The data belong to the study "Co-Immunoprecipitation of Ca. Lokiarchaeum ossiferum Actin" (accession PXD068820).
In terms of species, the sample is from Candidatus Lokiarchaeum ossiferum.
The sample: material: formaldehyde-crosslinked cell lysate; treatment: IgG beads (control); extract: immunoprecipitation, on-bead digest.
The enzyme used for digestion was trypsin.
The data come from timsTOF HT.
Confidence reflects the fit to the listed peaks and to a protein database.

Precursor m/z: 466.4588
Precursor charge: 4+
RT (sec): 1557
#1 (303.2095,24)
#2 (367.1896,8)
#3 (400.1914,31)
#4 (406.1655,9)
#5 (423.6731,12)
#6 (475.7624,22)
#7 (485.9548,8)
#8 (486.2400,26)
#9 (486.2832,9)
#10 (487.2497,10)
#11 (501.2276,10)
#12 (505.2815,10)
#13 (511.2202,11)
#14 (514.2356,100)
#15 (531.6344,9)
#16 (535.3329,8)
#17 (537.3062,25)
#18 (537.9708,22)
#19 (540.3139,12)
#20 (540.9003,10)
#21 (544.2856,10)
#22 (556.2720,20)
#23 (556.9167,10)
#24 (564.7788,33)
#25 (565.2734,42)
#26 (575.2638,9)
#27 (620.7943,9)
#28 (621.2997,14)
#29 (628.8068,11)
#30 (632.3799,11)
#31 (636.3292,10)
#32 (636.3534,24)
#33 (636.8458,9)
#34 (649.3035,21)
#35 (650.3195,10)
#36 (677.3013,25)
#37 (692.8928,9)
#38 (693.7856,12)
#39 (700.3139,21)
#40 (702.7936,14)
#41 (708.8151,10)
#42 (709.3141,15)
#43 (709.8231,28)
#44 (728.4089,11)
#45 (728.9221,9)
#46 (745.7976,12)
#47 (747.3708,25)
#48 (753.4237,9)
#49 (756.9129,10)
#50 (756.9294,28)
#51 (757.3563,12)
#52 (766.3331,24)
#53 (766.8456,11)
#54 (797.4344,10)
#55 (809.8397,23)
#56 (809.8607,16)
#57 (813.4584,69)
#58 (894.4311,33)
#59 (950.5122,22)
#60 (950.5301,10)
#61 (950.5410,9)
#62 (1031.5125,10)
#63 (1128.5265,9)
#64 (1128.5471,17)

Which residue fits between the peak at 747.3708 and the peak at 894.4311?
Gap 147.0603: phenylalanine (F), residue mass 147.0684.

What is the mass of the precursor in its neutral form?
Applying (m/z − 1.00728) × 4 yields 1861.806 Da.

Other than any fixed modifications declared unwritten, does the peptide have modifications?
Yes, it has carbamidomethylation on C5.

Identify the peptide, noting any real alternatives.
#1 MISDC(+57.02)QPHFEEADRK 99%

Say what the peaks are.
y2 = 303.2095 | y12³⁺ = 511.2202 | y9-NH3²⁺ = 556.2720 | y9²⁺ = 564.7788 | y10²⁺ = 628.8068 | y11-NH3²⁺ = 700.3139 | y11²⁺ = 708.8151 | y11²⁺ isotope = 709.3141 | y6 = 747.3708 | y12²⁺ = 766.3331 | y13²⁺ = 809.8397 | y7 = 894.4311 | y9 = 1128.5471

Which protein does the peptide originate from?
Uncharacterized protein (NEF87_005119, A0ABY6HZ82), residues 94 to 108.

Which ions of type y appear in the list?
y2, y6, y7, y9, y10, y11, y12 and y13.

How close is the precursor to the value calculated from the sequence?
The mass error is -1.4 ppm, as the calculated m/z is 466.4595.

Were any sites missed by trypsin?
The count is 1, after R14.